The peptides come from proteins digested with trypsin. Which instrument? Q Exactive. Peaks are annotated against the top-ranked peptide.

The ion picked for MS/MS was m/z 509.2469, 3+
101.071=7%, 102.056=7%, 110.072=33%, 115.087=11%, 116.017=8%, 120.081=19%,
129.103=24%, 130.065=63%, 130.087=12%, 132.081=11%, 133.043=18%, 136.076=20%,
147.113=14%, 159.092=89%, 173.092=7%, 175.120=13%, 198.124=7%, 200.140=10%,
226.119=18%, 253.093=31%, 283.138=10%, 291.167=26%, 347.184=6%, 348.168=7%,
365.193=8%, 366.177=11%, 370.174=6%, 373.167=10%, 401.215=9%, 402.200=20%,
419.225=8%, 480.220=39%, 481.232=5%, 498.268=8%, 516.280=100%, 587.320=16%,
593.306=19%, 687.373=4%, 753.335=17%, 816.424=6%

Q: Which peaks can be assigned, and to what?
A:
101.07: immonium Q
110.07: immonium H
129.10: y1-H2O
130.09: y1-NH3
133.04: immonium C(cam)
147.11: y1
159.09: immonium W
198.12: int(PQ-CO)
200.14: a2
226.12: int(PQ)
253.09: int(HD)
283.14: int(PQG)
291.17: y3
347.18: b3-H2O
348.17: b3-NH3
365.19: b3
366.18: int(IHD)
370.17: int(PQGS)
401.22: y4-H2O
402.20: y4-NH3
419.23: y4
480.22: b4
498.27: y5-H2O
516.28: y5
587.32: y6
593.31: b5
753.34: b6

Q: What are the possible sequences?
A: NIHDLC(cam)WAPQGSK
How sure: near certain, 99%

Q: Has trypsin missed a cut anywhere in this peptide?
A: No, none.